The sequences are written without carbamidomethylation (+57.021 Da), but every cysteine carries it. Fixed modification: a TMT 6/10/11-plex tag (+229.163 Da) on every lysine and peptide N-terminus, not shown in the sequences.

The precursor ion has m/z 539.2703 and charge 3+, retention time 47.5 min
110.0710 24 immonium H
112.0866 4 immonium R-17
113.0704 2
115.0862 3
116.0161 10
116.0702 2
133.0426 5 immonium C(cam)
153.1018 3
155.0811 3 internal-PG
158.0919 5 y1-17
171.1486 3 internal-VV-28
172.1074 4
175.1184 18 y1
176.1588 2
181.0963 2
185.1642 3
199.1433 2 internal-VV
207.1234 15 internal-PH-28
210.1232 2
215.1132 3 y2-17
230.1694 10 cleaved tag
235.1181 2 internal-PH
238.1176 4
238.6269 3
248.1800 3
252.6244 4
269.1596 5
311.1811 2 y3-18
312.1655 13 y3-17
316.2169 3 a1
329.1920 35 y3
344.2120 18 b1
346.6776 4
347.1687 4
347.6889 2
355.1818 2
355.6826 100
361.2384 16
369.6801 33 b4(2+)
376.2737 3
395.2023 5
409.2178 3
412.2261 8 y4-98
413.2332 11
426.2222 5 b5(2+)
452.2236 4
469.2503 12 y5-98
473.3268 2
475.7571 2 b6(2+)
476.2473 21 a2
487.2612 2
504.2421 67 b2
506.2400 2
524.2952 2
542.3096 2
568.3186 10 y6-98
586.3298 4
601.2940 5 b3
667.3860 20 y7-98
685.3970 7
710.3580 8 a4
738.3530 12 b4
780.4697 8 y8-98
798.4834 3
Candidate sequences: {"NCPHIVVGT(ph)PGR": "very high, 99%"}
Monoisotopic mass: 1614.7905 Da | Precursor mass error: -0.9 ppm | Share of listed intensity explained: 62% | Bonds covered: 8 of 11 | Organism: Homo sapiens

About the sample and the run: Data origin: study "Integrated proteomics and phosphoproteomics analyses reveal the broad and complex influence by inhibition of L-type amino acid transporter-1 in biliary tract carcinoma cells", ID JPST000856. Species of origin: Homo sapiens. Cells treated with JPH203 for 1 day; proteins digested, TMT-labelled, phosphopeptides enriched by immobilized metal affinity chromatography (IMAC) or whole proteome analysed; fractionated; LC-MS/MS on Q Exactive with MS2-based TMT quantitation. Conditions of this sample: strain: KKU-213; material: biliary tract cancer cells; extract: IMAC phosphopeptide enrichment. Proteolytic enzyme: trypsin. For these measurements the instrument was Q Exactive.